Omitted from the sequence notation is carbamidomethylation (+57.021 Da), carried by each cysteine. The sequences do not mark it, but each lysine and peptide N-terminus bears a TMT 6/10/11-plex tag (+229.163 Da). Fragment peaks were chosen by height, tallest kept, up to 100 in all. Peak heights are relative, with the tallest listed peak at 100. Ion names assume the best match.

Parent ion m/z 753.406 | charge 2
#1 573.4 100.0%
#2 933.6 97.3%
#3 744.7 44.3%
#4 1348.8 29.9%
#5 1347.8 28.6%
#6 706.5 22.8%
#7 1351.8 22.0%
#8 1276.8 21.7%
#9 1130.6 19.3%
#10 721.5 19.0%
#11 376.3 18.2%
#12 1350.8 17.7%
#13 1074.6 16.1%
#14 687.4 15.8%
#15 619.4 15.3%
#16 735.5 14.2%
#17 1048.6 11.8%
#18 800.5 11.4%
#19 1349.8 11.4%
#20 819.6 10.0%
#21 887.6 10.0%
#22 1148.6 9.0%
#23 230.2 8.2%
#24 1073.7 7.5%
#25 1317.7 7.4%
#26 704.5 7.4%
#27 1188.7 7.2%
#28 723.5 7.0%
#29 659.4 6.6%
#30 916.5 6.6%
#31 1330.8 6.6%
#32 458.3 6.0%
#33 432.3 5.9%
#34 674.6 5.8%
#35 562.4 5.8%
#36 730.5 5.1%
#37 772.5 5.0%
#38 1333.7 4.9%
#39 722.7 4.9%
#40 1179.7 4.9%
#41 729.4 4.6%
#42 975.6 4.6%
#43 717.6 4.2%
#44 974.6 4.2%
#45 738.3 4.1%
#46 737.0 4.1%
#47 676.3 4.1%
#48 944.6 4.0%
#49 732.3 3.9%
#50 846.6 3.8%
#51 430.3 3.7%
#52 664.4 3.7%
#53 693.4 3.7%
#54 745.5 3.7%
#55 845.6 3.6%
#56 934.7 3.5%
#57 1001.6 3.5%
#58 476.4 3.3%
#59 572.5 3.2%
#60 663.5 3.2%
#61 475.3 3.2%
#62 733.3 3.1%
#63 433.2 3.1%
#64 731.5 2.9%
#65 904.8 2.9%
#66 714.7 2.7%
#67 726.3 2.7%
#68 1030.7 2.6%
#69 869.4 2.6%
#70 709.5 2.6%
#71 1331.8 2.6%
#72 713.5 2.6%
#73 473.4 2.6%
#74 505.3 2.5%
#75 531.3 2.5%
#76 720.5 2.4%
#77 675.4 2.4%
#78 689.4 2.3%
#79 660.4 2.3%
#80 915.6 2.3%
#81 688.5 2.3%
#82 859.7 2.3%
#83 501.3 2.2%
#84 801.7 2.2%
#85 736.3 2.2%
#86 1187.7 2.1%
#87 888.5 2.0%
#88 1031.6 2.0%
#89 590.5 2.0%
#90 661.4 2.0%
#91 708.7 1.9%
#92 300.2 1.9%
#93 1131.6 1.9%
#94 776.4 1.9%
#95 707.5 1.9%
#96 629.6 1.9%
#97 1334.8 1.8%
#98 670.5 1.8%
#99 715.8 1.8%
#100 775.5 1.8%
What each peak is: 376.3 (y1); 430.3 (a2); 458.3 (b2); 505.3 (y2); 562.4 (y3); 573.4 (b3); 619.4 (y4); 659.4 (a4); 687.4 (b4); 689.4 (y5-NH3); 706.5 (y5); 707.5 (y5 iso1); 744.7 (parent-H2O++); 772.5 (a5); 800.5 (b5); 819.6 (y6); 869.4 (b6-H2O); 887.6 (b6); 888.5 (b6 iso1); 915.6 (y7-H2O); 933.6 (y7); 934.7 (y7 iso1); 944.6 (b7); 1001.6 (b8); 1030.7 (y8-H2O); 1048.6 (y8); 1130.6 (b9); 1131.6 (b9 iso1); 1179.7 (y9)
Top hit: PMDNLSGGEK - 99%
Bonds covered: 9 of 9
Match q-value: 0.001
Neutral mass: 1504.797 Da
Peptide ends: one end was not made by the enzyme
Residues the ladder does not order: none

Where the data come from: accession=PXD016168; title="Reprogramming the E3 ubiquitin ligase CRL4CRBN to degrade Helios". The sample analysed here came from Homo sapiens. The sample: run type: fraction series; strain: Jurkat; material: cells; health: T-cell acute lymphoblastic leukemia cell line; time: 4 hours; tmt channels: vehicle (DMSO) x3, ALV1 1 µM, ALV2 1 µM; fraction: 21. The digestion used trypsin. The instrument was Orbitrap Fusion Lumos, and the fragmentation method was CID. The fragment scans are low resolution (about ±0.5 m/z).